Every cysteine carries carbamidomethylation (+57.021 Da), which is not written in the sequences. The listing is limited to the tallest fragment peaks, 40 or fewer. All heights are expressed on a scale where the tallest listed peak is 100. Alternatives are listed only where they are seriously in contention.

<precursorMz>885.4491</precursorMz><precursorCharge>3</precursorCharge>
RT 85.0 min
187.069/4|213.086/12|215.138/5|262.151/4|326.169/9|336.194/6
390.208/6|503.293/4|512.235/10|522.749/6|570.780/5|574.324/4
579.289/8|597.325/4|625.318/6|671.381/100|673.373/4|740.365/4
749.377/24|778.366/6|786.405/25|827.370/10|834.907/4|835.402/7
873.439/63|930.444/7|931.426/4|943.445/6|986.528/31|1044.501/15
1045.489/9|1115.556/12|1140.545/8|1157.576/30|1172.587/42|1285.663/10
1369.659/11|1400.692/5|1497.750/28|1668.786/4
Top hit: ITKADGSQENLPDLGELSDPALQSR, 99%
Mods: none
Molecular formula: C111H184N32O43
Calculated mass: 2653.3195 Da
Explained intensity: 93%
Measured neutral mass: 2653.325 Da
Fragment matches:
187.069  int(AD)
213.086  int(PD)
215.138  b2
262.151  y2
326.169  int(LPD)
336.194  y6 2+
390.208  y3
503.293  y4
512.235  int(PDLGE)
522.749  b10 2+
570.780  b11-NH3 2+
574.324  y5
579.289  b11 2+
625.318  int(PDLGEL)
671.381  y6
740.365  y14-H2O 2+
749.377  y14 2+
786.405  y7
834.907  b16 2+
835.402  b16 2+ iso1
873.439  y8
930.444  b9
986.528  y9
1044.501  b10
1115.556  y10
1140.545  b11-NH3
1157.576  b11
1172.587  y11
1285.663  y12
1369.659  b13
1400.692  y13
1497.750  y14
1668.786  b16

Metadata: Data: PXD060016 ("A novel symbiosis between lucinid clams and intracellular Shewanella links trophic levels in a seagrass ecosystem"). Experimental condition: organism: Loripes orbiculatus with symbionts (Candidatus Thiodiazotropha taylori, Shewanella sp.); material: gill tissue; setting: intertidal seagrass sediment. Peptides were generated by digestion with trypsin. These are HCD spectra acquired on Q Exactive HF.